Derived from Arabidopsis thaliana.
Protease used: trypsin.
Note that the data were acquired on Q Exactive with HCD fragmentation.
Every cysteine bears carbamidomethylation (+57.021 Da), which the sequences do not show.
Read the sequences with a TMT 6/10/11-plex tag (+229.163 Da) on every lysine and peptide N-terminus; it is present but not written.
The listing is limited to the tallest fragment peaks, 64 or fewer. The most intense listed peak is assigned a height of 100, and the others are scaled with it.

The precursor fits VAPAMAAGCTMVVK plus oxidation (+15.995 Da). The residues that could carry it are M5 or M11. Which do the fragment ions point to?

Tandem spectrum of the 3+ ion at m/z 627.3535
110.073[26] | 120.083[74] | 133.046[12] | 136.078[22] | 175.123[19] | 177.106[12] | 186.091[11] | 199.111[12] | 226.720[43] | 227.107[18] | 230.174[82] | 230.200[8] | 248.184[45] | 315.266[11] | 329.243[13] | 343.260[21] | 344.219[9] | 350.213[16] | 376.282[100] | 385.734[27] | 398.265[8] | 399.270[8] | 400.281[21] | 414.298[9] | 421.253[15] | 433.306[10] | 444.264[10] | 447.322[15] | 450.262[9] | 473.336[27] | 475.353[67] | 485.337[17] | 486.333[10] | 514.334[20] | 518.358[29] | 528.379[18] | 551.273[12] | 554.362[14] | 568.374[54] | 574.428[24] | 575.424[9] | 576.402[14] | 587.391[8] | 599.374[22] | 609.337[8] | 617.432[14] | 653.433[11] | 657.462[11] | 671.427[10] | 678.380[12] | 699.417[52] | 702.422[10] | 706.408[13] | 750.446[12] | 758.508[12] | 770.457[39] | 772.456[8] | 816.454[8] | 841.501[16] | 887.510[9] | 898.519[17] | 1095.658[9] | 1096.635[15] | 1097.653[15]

The modification resides on M11; written in full, VAPAMAAGCTM[Oxidation]VVK. Looking at b5 at 699.417, b6 at 770.457 and b8 at 898.519, the match is with M11, not with M5.

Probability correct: 0.99
Peaks accounted for: 133.046 -> immonium C(cam); 230.174 -> cleaved tag; 329.243 -> b1; 376.282 -> y1; 400.281 -> b2; 475.353 -> y2; 568.374 -> b4; 574.428 -> y3; 575.424 -> y3 13C; 657.462 -> y4-64; 671.427 -> a5; 699.417 -> b5; 758.508 -> y5-64; 770.457 -> b6; 841.501 -> b7; 898.519 -> b8